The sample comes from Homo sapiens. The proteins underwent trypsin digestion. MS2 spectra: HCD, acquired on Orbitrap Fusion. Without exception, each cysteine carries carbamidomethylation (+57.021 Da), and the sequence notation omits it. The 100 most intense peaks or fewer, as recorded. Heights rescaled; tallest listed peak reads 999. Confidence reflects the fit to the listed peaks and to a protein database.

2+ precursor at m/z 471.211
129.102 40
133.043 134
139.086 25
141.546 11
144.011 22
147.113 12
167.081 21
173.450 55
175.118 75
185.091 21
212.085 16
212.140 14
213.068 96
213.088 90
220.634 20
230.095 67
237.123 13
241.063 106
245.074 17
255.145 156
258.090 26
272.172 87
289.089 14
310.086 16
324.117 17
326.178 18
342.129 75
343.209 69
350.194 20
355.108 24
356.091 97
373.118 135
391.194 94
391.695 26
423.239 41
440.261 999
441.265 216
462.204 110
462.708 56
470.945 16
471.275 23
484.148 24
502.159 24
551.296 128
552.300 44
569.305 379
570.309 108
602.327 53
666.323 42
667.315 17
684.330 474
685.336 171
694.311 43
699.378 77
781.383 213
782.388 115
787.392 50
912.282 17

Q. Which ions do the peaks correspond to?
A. 133.043 = a1; 175.118 = y1; 185.091 = internal-PD-CO; 213.088 = internal-PD; 220.634 = y4²⁺; 230.095 = a2; 255.145 = y2-NH3; 258.090 = b2; 272.172 = y2; 324.117 = internal-PDE-H2O; 326.178 = y3-NH3; 342.129 = internal-PDE; 343.209 = y3; 355.108 = b3-H2O; 373.118 = b3; 391.194 = y7²⁺; 391.695 = y7²⁺ M+1; 440.261 = y4; 441.265 = y4 M+1; 462.204 = parent-H2O²⁺; 462.708 = parent-H2O²⁺ M+1; 484.148 = b4-H2O; 502.159 = b4; 551.296 = y5-H2O; 552.300 = y5-H2O M+1; 569.305 = y5; 570.309 = y5 M+1; 666.323 = y6-H2O; 684.330 = y6; 685.336 = y6 M+1; 781.383 = y7; 782.388 = y7 M+1

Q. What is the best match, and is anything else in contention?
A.
- CPDEPAPR (99%)

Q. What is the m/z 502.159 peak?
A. For m/z 502.159, the assignment is b4: the first 4 residues (CPDE), charge 1+.

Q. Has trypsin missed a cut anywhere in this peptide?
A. Missed sites: 0.